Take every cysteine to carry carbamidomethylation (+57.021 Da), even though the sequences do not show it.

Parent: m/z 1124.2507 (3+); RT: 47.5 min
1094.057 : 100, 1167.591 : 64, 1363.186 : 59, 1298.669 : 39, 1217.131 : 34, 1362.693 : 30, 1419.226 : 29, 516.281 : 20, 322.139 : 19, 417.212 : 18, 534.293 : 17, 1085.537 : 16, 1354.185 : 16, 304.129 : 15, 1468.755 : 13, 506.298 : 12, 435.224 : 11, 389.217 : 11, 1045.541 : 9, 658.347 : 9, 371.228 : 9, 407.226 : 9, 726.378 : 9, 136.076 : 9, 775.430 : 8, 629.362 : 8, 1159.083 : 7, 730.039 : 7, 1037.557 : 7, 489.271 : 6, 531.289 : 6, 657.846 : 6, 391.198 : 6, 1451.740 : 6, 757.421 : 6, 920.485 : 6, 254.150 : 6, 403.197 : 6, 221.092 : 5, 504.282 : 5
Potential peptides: {"YGTIVIQYVFPPGVQGAEHPNPGVRYPGTTR": 0.90}
Calculated mass: 3369.7258 Da; Error: +1.3 ppm; Bonds covered: 13 of 30; Source protein: Probable E3 ubiquitin-protein ligase DTX3 (DTX3, Q8N9I9); Measured neutral mass: 3369.730 Da; Order not shown by the fragments: Y1-G2, P12-E18, P20-Y26, P27-R31
Peaks accounted for: y5 at 531.289, y12++ at 657.846, y13 at 1451.740, y13++ at 726.378, y20++ at 1045.541, y21++ at 1094.057, y22++ at 1167.591, y23++ at 1217.131, y24++ at 1298.669, y25++ at 1362.693, y26++ at 1419.226, y27++ at 1468.755, b2 at 221.092, b3 at 322.139, b4 at 435.224, b5 at 534.293, b7 at 775.430, b9 at 1037.557, y21-NH3++ at 1085.537, y22-NH3++ at 1159.083, y25-NH3++ at 1354.185, b3-H2O at 304.129, b4-H2O at 417.212, b5-H2O at 516.281, b6-H2O at 629.362, b7-H2O at 757.421, b8-H2O at 920.485, a4 at 407.226, a5 at 506.298, int PGV at 254.150, int GTIV at 371.228, int QYV at 391.198, int VIQY at 504.282, imm(Y) at 136.076, y12++ M+1 at 658.347, y25++ M+1 at 1363.186

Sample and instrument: Sample source (organism): Homo sapiens. Protein digestion was performed with trypsin. The fragmentation method was HCD.